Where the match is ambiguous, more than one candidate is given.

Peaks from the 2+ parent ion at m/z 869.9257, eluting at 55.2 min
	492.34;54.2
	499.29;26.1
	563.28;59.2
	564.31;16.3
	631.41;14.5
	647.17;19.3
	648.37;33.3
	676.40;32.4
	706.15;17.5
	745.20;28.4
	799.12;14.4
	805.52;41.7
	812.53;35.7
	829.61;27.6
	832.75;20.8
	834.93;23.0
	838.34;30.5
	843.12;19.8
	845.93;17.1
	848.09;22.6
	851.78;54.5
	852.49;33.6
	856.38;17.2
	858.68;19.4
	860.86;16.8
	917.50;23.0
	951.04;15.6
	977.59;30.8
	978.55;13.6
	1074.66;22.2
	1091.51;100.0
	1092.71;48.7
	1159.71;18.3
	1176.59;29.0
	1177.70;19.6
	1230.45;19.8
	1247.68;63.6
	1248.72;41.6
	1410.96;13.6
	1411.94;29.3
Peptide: AQEYGVNTAEIAGM(+15.99)LR (high)
Modifications: oxidation on M14; Calculated monoisotopic mass: 1737.8356 Da; Error: +0.7 ppm; Bond coverage: 8 of 15; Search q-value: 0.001; Observed mass: 1737.837 Da; Residues whose order the peaks leave open: A1-E3, G5-V6, T8-A9, G13-R16
What each peak is:
492.34 → y4
563.28 → y5
676.40 → y6
805.52 → y7
977.59 → y9
1091.51 → y10
1247.68 → y12
1410.96 → y13
706.15 → y13++
648.37 → b6
1176.59 → b11
1074.66 → y10-NH3
631.41 → b6-NH3
917.50 → b9-NH3
860.86 → precursor-H2O++
564.31 → y5 13C
978.55 → y9 13C
1092.71 → y10 13C
1177.70 → b11 13C
1248.72 → y12 13C

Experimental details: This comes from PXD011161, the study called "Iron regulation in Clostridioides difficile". Species: Clostridioides difficile 050-P50-2011. The sample: material: cells (cytoplasmic proteome); genotype: wild type; treatment: low iron; dose: 0.2 µM iron; time: exponential growth phase; medium: Clostridium difficile minimal medium (CDMM). Proteins were subjected to digestion with trypsin. The mass spectrometer used was LTQ Orbitrap Elite, with CID as the fragmentation method. Low-resolution MS/MS; allow 0.5 m/z on fragment masses.